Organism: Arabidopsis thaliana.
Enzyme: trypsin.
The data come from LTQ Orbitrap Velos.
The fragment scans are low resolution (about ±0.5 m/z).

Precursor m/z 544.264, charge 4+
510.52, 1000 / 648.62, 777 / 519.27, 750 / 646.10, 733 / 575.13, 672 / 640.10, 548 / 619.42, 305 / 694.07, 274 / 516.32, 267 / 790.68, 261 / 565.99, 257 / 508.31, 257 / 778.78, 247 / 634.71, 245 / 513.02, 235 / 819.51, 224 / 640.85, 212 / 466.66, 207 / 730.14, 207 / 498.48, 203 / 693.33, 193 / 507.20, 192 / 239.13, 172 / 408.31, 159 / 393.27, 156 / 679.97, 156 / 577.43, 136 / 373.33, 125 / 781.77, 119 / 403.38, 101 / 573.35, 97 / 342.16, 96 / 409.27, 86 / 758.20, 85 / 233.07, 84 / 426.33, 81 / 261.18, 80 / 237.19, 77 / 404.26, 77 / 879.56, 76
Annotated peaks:
ion	m/z
y(8)++	510.52
y(9)++	575.13
y(10)++	648.62
y(11)++	730.14
y(12)++	778.78
y(15)+++	646.10
b(2)+	239.13
b(5)+	619.42
b(7)+	879.56
Call: THNLEPYFESFINNLRR plus an aluminium ion in place of three protons (+23.958 Da), site not determined (0.90)
From protein: Keratin, type II cytoskeletal 1 (KRT1, P04264) | Location: 224-240 | Species: Homo sapiens